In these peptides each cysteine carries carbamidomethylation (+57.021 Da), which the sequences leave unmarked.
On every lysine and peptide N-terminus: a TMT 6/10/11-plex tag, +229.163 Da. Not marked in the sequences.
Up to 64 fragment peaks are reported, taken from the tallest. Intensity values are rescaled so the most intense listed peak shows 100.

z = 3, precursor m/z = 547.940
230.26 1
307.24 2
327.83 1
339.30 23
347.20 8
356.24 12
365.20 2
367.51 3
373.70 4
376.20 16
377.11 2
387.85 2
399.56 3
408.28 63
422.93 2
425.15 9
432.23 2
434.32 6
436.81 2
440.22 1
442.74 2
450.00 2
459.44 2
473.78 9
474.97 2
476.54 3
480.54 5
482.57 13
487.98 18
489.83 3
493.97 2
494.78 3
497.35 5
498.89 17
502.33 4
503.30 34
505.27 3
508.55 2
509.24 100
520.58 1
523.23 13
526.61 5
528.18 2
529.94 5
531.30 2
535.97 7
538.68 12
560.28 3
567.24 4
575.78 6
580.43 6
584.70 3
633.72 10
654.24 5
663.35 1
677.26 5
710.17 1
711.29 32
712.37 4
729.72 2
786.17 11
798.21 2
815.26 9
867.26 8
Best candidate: HSLSGSS(+79.97)PGM(+15.99)K
Probability correct: 98%
Modified residues: phosphorylation on S7 and oxidation on M10 | Molecular formula: C60[13C]8H115N16[15N]2O24PS | Bond coverage: 8 of 10 | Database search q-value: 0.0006 | Protein's organism: Homo sapiens | Precursor neutral mass: 1640.798 Da
Peak labels: 711.29 b5, 339.30 y4 2+ or a1, 376.20 y1, 523.23 y2, 538.68 y8 2+, 356.24 b5 2+, 633.72 b10 2+, 867.26 b7-H3PO4, 347.20 b5-H2O 2+, 580.43 y3, 434.32 b7-H3PO4 2+, 654.24 b4, 677.26 y4, 373.70 y5-H3PO4 2+, 712.37 b5 iso1, 567.24 b3, 584.70 b10-H3PO4 2+, 560.28 b9 2+, 505.27 y2-H2O, 494.78 y7 2+, 422.93 y5 2+, 377.11 y1 iso1

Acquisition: Biological source: Homo sapiens. Sample conditions: strain: HEK293T; material: cells; extract: phosphopeptide enrichment (Fe-NTA); fraction: 1. Protease: trypsin. The instrument was Orbitrap Fusion Lumos, and the fragmentation method was CID. Low-resolution MS/MS; allow 0.5 m/z on fragment masses.